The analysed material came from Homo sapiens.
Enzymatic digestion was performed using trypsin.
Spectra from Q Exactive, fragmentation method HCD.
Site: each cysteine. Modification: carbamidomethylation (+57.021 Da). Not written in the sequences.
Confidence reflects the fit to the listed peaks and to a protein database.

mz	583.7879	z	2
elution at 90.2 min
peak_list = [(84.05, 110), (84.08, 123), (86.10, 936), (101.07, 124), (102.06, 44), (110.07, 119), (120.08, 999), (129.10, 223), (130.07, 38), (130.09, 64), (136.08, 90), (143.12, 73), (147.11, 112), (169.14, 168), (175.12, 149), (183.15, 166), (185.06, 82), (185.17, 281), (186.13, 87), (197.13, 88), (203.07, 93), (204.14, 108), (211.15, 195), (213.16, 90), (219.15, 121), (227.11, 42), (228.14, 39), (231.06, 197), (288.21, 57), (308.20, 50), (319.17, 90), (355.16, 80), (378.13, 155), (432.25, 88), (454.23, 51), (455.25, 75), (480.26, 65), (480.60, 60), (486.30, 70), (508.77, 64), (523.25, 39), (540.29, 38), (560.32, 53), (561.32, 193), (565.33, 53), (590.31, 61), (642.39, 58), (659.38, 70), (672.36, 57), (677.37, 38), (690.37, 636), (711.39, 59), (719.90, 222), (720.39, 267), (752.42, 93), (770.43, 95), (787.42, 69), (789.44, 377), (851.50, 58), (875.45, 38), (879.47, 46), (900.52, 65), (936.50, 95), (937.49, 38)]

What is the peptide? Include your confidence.
DDFVECLLR (very high, 99%)

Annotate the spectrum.
y1 (175.12), y2 (288.21), y4 (561.32), y5 (690.37), y6 (789.44), y7 (936.50), b2 (231.06), b3 (378.13), y5-H2O (672.36), a2 (203.07), immonium E-H2O (84.05), immonium L/I (86.10), immonium E (102.06), immonium F (120.08)

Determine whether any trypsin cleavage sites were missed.
No.

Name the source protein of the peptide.
NADH dehydrogenase [ubiquinone] iron-sulfur protein 5 (NDUFS5, O43920), residues 61 to 69.

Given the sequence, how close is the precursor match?
Error in ppm: +15.0 (calculated m/z 583.7792).